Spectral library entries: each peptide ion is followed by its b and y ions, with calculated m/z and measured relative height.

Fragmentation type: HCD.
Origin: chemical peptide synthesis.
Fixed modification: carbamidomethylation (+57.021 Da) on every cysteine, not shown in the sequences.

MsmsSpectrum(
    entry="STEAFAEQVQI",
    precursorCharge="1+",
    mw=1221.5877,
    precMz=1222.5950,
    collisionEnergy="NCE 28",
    ms2=[(189.087,0.04,"b2"),(260.160,0.41,"y2"),(318.130,0.10,"b3"),(359.229,0.15,"y3"),(389.167,0.61,"b4"),(487.287,0.23,"y4"),(536.235,0.52,"b5"),(607.272,0.57,"b6"),(616.330,0.12,"y5"),(687.367,0.05,"y6"),(736.315,0.70,"b7"),(864.373,0.70,"b8"),(963.442,1.00,"b9"),(1091.500,0.09,"b10")]
)

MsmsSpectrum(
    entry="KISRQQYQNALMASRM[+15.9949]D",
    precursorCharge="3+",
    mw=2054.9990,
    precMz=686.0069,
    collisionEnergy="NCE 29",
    ms2=[(134.045,0.04,"y1"),(242.186,0.07,"b2"),(281.080,0.03,"y2"),(363.649,0.04,"y6 2+"),(371.222,0.06,"b6 2+"),(420.191,0.03,"y7 2+"),(437.181,0.03,"y3"),(452.754,0.16,"b7 2+"),(485.319,0.03,"b4"),(516.783,0.37,"b8 2+"),(524.213,0.23,"y4"),(573.804,0.51,"b9 2+"),(595.250,0.53,"y5"),(609.323,0.89,"b10 2+"),(613.378,0.04,"b5"),(665.865,0.43,"b11 2+"),(726.291,1.00,"y6"),(731.385,0.10,"b12 2+"),(741.437,0.10,"b6"),(766.904,0.04,"b13 2+"),(839.375,0.56,"y7"),(888.470,0.03,"b15 2+"),(904.500,0.11,"b7"),(907.917,0.31,"y15 2+"),(910.412,0.23,"y8"),(964.459,0.17,"y16 2+"),(1024.455,0.21,"y9"),(1032.558,0.07,"b8"),(1146.601,0.03,"b9"),(1152.514,0.03,"y10"),(1217.639,0.03,"b10")]
)

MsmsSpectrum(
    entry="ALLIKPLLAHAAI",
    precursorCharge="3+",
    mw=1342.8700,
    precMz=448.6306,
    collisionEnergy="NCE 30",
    ms2=[(132.102,0.19,"y1"),(185.128,0.56,"b2"),(203.139,0.09,"y2"),(298.213,0.12,"b3"),(403.250,0.15,"y8 2+"),(411.235,0.21,"y4"),(467.298,0.38,"y9 2+"),(482.272,0.13,"y5"),(523.840,0.10,"y10 2+"),(535.858,0.09,"b10 2+"),(571.376,0.10,"b11 2+"),(580.382,0.30,"y11 2+"),(595.356,0.09,"y6"),(749.528,0.06,"b7"),(805.493,1.00,"y8"),(862.612,0.05,"b8"),(933.588,0.16,"y9")]
)

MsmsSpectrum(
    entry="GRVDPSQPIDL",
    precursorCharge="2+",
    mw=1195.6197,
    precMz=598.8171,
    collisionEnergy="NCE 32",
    ms2=[(132.102,0.05,"y1"),(247.129,0.14,"y2"),(306.659,0.02,"b6 2+"),(360.213,0.01,"y3"),(370.688,0.06,"b7 2+"),(419.214,0.08,"b8 2+"),(428.225,0.28,"b4"),(457.266,0.22,"y4"),(525.278,0.03,"b5"),(612.310,0.09,"b6"),(740.369,1.00,"b7"),(950.505,0.11,"b9"),(1065.532,0.06,"b10")]
)

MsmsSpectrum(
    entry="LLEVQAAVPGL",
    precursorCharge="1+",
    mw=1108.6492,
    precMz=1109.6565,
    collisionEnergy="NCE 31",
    ms2=[(227.175,0.30,"b2"),(286.176,0.42,"y3"),(356.218,0.64,"b3"),(455.286,0.44,"b4"),(456.282,0.03,"y5"),(583.345,0.32,"b5"),(654.382,0.50,"b6"),(725.419,1.00,"b7"),(824.488,0.24,"b8")]
)

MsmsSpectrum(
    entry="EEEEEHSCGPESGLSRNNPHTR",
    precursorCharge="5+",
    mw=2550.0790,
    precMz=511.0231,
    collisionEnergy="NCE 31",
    ms2=[(175.119,0.05,"y1"),(207.116,0.03,"y3 2+"),(255.643,0.07,"y4 2+"),(259.092,0.06,"b2"),(276.167,0.05,"y2"),(365.532,0.02,"y9 3+"),(384.539,0.06,"y10 3+"),(413.226,0.03,"y3"),(413.550,0.22,"y11 3+"),(488.915,0.21,"y13 3+"),(491.252,0.16,"y8 2+"),(507.922,0.10,"y14 3+"),(510.278,0.06,"y4"),(547.794,0.11,"y9 2+"),(561.266,0.03,"y15 3+"),(576.305,0.55,"y10 2+"),(590.276,0.03,"y16 3+"),(619.821,1.00,"y11 2+"),(635.963,0.04,"y17 3+"),(684.342,0.35,"y12 2+"),(732.869,0.13,"y13 2+"),(761.379,0.10,"y14 2+")]
)

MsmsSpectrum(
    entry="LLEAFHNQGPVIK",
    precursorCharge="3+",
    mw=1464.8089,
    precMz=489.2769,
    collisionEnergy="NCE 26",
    ms2=[(147.113,0.06,"y1"),(227.175,0.16,"b2"),(260.197,0.05,"y2"),(356.218,0.01,"b3"),(446.754,0.09,"y8 2+"),(456.318,0.02,"y4"),(513.340,0.04,"y5"),(520.288,0.09,"y9 2+"),(555.806,0.18,"y10 2+"),(620.328,1.00,"y11 2+"),(641.398,0.02,"y6"),(676.870,0.47,"y12 2+"),(755.441,0.08,"y7"),(892.500,0.05,"y8"),(1039.568,0.01,"y9"),(1206.627,0.01,"b11")]
)

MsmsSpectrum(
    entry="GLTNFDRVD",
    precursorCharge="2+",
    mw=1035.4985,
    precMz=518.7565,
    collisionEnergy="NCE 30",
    ms2=[(134.045,0.12,"y1"),(171.113,0.43,"b2"),(233.113,0.05,"y2"),(272.160,0.19,"b3"),(326.158,0.02,"y5 2+"),(383.180,0.04,"y6 2+"),(386.203,0.02,"b4"),(389.214,0.25,"y3"),(433.704,0.12,"y7 2+"),(504.241,0.55,"y4"),(651.310,1.00,"y5"),(765.353,0.85,"y6"),(804.400,0.09,"b7"),(866.400,0.94,"y7"),(903.468,0.03,"b8")]
)

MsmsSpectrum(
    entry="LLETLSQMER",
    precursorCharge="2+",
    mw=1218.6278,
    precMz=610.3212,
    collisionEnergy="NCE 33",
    ms2=[(175.119,0.18,"y1"),(227.175,0.46,"b2"),(304.162,0.05,"y2"),(356.218,0.07,"b3"),(435.202,0.09,"y3"),(457.266,0.05,"b4"),(553.779,0.05,"y9 2+"),(563.261,0.11,"y4"),(650.293,0.67,"y5"),(763.377,0.30,"y6"),(864.424,0.58,"y7"),(993.467,1.00,"y8")]
)

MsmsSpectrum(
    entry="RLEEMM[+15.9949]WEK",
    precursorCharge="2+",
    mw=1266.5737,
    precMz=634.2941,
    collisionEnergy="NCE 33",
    ms2=[(147.113,1.00,"y1"),(270.192,0.05,"b2"),(276.155,0.48,"y2"),(399.235,0.14,"b3"),(403.680,0.10,"b6 2+"),(462.235,0.33,"y3"),(528.278,0.48,"b4"),(659.318,0.71,"b5"),(740.311,0.05,"y5"),(806.354,1.00,"b6"),(992.433,0.38,"b7"),(1121.475,0.29,"b8")]
)

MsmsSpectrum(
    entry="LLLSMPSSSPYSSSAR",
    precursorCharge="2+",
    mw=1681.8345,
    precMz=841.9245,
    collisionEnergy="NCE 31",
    ms2=[(175.119,0.01,"y1"),(227.175,0.24,"b2"),(340.259,0.04,"b3"),(427.292,0.05,"b4"),(507.252,0.01,"y5"),(558.332,0.02,"b5"),(563.262,0.12,"y11 2+"),(628.782,0.03,"y12 2+"),(767.368,0.11,"y7"),(854.400,0.05,"y8"),(941.432,0.05,"y9"),(1028.464,0.06,"y10"),(1125.517,1.00,"y11"),(1256.558,0.08,"y12"),(1343.590,0.12,"y13"),(1456.674,0.03,"y14")]
)

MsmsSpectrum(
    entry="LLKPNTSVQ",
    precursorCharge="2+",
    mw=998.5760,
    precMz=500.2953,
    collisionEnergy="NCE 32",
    ms2=[(147.076,1.00,"y1"),(227.175,0.08,"b2"),(246.145,0.18,"y2"),(333.177,0.02,"y3"),(355.270,0.02,"b3"),(377.727,0.02,"b7 2+"),(645.320,0.13,"y6"),(667.414,0.07,"b6"),(754.446,0.15,"b7"),(773.415,0.31,"y7"),(853.514,0.12,"b8"),(886.499,0.08,"y8")]
)

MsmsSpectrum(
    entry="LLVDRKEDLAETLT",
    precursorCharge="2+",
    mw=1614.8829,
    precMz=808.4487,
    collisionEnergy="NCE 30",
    ms2=[(120.066,0.04,"y1"),(227.175,0.79,"b2"),(233.150,0.25,"y2"),(326.244,0.08,"b3"),(334.197,0.07,"y3"),(441.271,0.06,"b4"),(463.240,0.05,"y4"),(485.272,0.10,"b8 2+"),(534.277,0.02,"y5"),(541.814,0.14,"b9 2+"),(577.332,0.20,"b10 2+"),(588.317,0.02,"y10 2+"),(597.372,0.09,"b5"),(641.854,0.48,"b11 2+"),(647.361,0.02,"y6"),(692.378,1.00,"b12 2+"),(695.365,0.04,"y12 2+"),(725.467,0.07,"b6"),(748.920,0.48,"b13 2+"),(854.509,0.14,"b7"),(969.536,0.35,"b8"),(1082.620,0.21,"b9"),(1153.658,0.25,"b10"),(1175.627,0.03,"y10"),(1282.700,0.31,"b11"),(1290.654,0.03,"y11"),(1383.748,0.11,"b12"),(1389.722,0.05,"y12")]
)

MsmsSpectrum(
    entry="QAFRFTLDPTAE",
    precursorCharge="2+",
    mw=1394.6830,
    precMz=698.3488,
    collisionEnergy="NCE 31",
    ms2=[(148.060,0.19,"y1"),(200.103,0.04,"b2"),(219.098,0.29,"y2"),(320.145,0.05,"y3"),(347.171,0.01,"b3"),(417.198,0.42,"y4"),(490.253,0.10,"b8 2+"),(503.272,0.03,"b4"),(532.225,0.06,"y5"),(538.780,0.04,"b9 2+"),(589.304,0.06,"b10 2+"),(624.822,0.01,"b11 2+"),(645.309,0.02,"y6"),(650.341,0.02,"b5"),(751.389,0.05,"b6"),(864.473,0.18,"b7"),(979.500,1.00,"b8"),(1076.552,0.02,"b9"),(1177.600,0.10,"b10"),(1196.595,0.04,"y10"),(1248.637,0.03,"b11")]
)